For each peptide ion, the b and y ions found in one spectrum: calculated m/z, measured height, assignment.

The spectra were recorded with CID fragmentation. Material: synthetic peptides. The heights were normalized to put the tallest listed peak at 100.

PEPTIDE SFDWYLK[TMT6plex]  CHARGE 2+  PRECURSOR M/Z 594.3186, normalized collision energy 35
235.108; 5.00 (b2)
350.135; 14.00 (b3)
376.276; 85.99 (y1)
419.755; 3.00 (y4^2)
477.268; 10.00 (y5^2)
489.360; 100.00 (y2)
536.214; 30.00 (b4)
652.423; 64.01 (y3)
699.277; 46.00 (b5)
812.361; 43.99 (b6)
838.502; 14.00 (y4)
953.529; 12.00 (y5)

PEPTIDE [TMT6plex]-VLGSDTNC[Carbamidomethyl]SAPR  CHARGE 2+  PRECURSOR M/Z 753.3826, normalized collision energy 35
272.172; 4.00 (y2)
329.239; 39.99 (b1)
343.209; 13.00 (y3)
430.241; 8.00 (y4)
442.323; 26.00 (b2)
499.344; 13.00 (b3)
586.376; 23.00 (b4)
589.267; 1.00 (y11^2)
590.271; 5.00 (y5)
701.403; 93.02 (b5)
704.314; 5.00 (y6)
802.451; 6.00 (b6)
805.362; 100.00 (y7)
916.494; 5.00 (b7)
920.389; 30.00 (y8)
1007.421; 11.00 (y9)
1064.443; 54.00 (y10)
1076.524; 5.00 (b8)
1163.556; 40.99 (b9)
1177.527; 68.99 (y11)
1234.594; 17.00 (b10)
1331.646; 13.00 (b11)

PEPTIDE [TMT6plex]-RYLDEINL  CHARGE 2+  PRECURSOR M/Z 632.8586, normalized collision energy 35
246.145; 4.08 (y2)
386.271; 4.08 (b1)
389.226; 100.00 (b4^2)
453.748; 59.18 (b5^2)
488.271; 4.08 (y4)
510.290; 30.62 (b6^2)
549.335; 2.04 (b2)
567.311; 69.38 (b7^2)
603.298; 2.04 (y5)
662.419; 4.08 (b3)
777.446; 22.45 (b4)
906.488; 14.28 (b5)
1019.572; 18.37 (b6)
1133.615; 4.08 (b7)

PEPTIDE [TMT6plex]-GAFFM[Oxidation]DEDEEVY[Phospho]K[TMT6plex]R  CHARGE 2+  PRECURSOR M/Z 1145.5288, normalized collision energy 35
358.229; 8.00 (b2)
505.297; 16.00 (b3)
532.377; 4.00 (y2)
624.297; 8.00 (y7^2)
652.366; 18.01 (b4)
688.818; 5.00 (y8^2)
746.332; 8.00 (y9^2)
775.406; 22.00 (y3)
799.401; 11.00 (b5)
819.850; 7.00 (y10^2)
874.475; 20.00 (y4)
893.384; 6.00 (y11^2)
914.428; 100.00 (b6)
966.918; 9.00 (y12^2)
1002.437; 18.99 (y13^2)
1003.518; 15.00 (y5)
1043.471; 77.98 (b7)
1058.473; 18.99 (b13^2)
1132.560; 33.01 (y6)
1158.497; 66.99 (b8)
1247.587; 18.01 (y7)
1287.540; 17.00 (b9)
1376.630; 30.00 (y8)
1416.583; 12.00 (b10)
1491.657; 8.00 (y9)
1515.651; 9.00 (b11)
1638.692; 4.00 (y10)
1758.681; 3.00 (b12)
1785.760; 5.00 (y11)
1932.829; 3.00 (y12)

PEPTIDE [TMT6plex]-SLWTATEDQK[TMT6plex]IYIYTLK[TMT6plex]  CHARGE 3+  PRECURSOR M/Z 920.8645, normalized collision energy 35
317.202; 7.00 (b1)
376.276; 34.01 (y1)
377.239; 6.00 (y4^2)
430.286; 10.00 (b2)
433.781; 1.00 (y5^2)
489.360; 28.00 (y2)
590.407; 13.00 (y3)
616.366; 12.00 (b3)
717.413; 12.00 (b4)
750.484; 14.00 (y8^2)
753.471; 34.01 (y4)
788.450; 11.00 (b5)
809.946; 46.00 (b10^2)
814.513; 100.00 (y9^2)
866.555; 62.01 (y5)
872.026; 13.00 (y10^2)
889.498; 40.99 (b6)
936.548; 6.00 (y11^2)
948.019; 38.99 (b12^2)
987.072; 7.00 (y12^2)
1004.561; 37.01 (b13^2)
1018.541; 8.00 (b7)
1022.590; 17.00 (y13^2)
1029.618; 35.01 (y6)
1073.114; 13.00 (y14^2)
1086.093; 16.00 (b14^2)
1133.568; 50.98 (b8)
1136.617; 9.00 (b15^2)
1142.702; 12.00 (y7)
1166.154; 26.00 (y15^2)
1193.159; 4.00 (b16^2)
1222.696; 16.00 (y16^2)
1261.626; 4.00 (b9)
1499.960; 2.00 (y8)

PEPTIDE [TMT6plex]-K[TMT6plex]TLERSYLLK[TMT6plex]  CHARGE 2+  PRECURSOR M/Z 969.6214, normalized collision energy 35
376.276; 72.36 (y1)
489.360; 19.15 (y2)
504.824; 6.38 (y6^2)
587.428; 29.79 (b1)
602.444; 9.58 (y3)
625.887; 3.19 (y8^2)
668.903; 29.79 (b7^2)
676.411; 4.25 (y9^2)
688.476; 13.83 (b2)
725.445; 38.31 (b8^2)
765.507; 19.15 (y4)
781.987; 37.23 (b9^2)
801.560; 11.70 (b3)
852.539; 22.34 (y5)
930.602; 100.00 (b4)
1008.640; 69.14 (y6)
1086.703; 14.89 (b5)
1137.683; 6.38 (y7)
1173.736; 7.45 (b6)
1250.767; 7.45 (y8)
1336.799; 14.89 (b7)
1351.815; 30.86 (y9)
1449.883; 27.66 (b8)
1562.967; 50.00 (b9)

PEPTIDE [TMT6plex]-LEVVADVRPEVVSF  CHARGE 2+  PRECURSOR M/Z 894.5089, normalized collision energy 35
343.254; 4.00 (b1)
472.297; 11.00 (b2)
556.337; 2.00 (b8^2)
571.365; 10.00 (b3)
669.385; 5.00 (b10^2)
670.434; 10.00 (b4)
677.350; 2.00 (y6)
718.919; 3.00 (b11^2)
741.471; 5.00 (b5)
768.453; 5.00 (b12^2)
811.969; 6.00 (b13^2)
833.452; 2.00 (y7)
856.498; 81.98 (b6)
932.520; 100.00 (y8)
955.566; 3.00 (b7)
1047.547; 3.00 (y9)
1111.667; 2.00 (b8)
1118.584; 4.00 (y10)
1217.652; 6.00 (y11)
1316.721; 5.00 (y12)
1445.763; 4.00 (y13)

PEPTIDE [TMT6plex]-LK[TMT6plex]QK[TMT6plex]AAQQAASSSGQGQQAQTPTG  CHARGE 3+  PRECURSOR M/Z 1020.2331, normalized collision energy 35
375.187; 3.19 (y4)
574.283; 2.13 (y6)
593.418; 2.13 (b4^2)
628.937; 3.19 (b5^2)
664.455; 7.45 (b6^2)
702.342; 3.19 (y7)
728.484; 11.70 (b7^2)
792.514; 15.96 (b8^2)
828.032; 13.83 (b9^2)
828.571; 22.34 (b3)
830.400; 7.45 (y8)
863.551; 19.16 (b10^2)
887.422; 5.32 (y9)
907.067; 12.77 (b11^2)
950.583; 15.96 (b12^2)
994.099; 9.58 (b13^2)
1072.502; 4.26 (y11)
1086.639; 27.66 (b15^2)
1115.150; 8.51 (b16^2)
1116.064; 3.19 (y21^2)
1159.534; 2.13 (y12)
1179.179; 28.73 (b17^2)
1180.094; 6.38 (y22^2)
1243.208; 38.31 (b18^2)
1256.866; 2.13 (b5)
1278.727; 48.94 (b19^2)
1327.903; 1.06 (b6)
1333.598; 2.13 (y14)
1342.756; 36.18 (b20^2)
1358.723; 2.13 (y23^2)
1393.280; 100.00 (b21^2)
1404.635; 1.06 (y15)
1455.961; 2.13 (b7)
1475.672; 1.06 (y16)

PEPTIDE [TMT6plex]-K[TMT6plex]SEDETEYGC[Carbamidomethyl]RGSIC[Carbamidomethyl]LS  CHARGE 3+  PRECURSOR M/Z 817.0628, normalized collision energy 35
294.218; 2.50 (b1^2)
337.734; 2.50 (b2^2)
379.165; 5.00 (y3)
402.255; 12.50 (b3^2)
459.768; 100.00 (b4^2)
505.231; 2.50 (y9^2)
524.290; 30.01 (b5^2)
574.814; 15.00 (b6^2)
586.763; 2.50 (y10^2)
587.428; 10.00 (b1)
636.302; 5.00 (y6)
639.335; 62.52 (b7^2)
674.460; 5.00 (b2)
701.808; 5.00 (y12^2)
720.867; 35.01 (b8^2)
749.377; 25.00 (b9^2)
766.329; 10.00 (y13^2)
792.403; 17.51 (y7)
803.503; 15.00 (b3)
823.843; 2.50 (y14^2)
829.393; 7.50 (b10^2)
907.443; 10.00 (b11^2)
918.530; 12.50 (b4)
931.880; 5.00 (y16^2)
935.954; 10.00 (b12^2)
952.434; 10.00 (y8)
979.470; 32.51 (b13^2)
1009.455; 30.01 (y9)
1036.012; 62.52 (b14^2)
1047.572; 5.00 (b5)
1116.027; 40.02 (b15^2)
1148.620; 35.01 (b6)
1172.519; 30.01 (y10)
1277.662; 5.00 (b7)
1301.561; 7.50 (y11)
1402.609; 10.00 (y12)
1531.652; 17.51 (y13)

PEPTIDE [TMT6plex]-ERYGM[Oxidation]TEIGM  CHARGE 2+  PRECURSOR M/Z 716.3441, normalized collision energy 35
320.164; 3.00 (y3)
359.213; 8.00 (b1)
441.721; 4.00 (b5^2)
492.245; 6.00 (b6^2)
515.314; 7.00 (b2)
550.254; 4.00 (y5)
556.766; 91.02 (b7^2)
613.308; 100.00 (b8^2)
641.819; 37.99 (b9^2)
678.377; 6.00 (b3)
735.399; 4.00 (b4)
882.434; 1.00 (b5)
917.374; 2.00 (y8)
983.482; 2.00 (b6)
1073.475; 8.00 (y9)
1112.524; 11.00 (b7)
1225.608; 2.00 (b8)
1282.630; 1.00 (b9)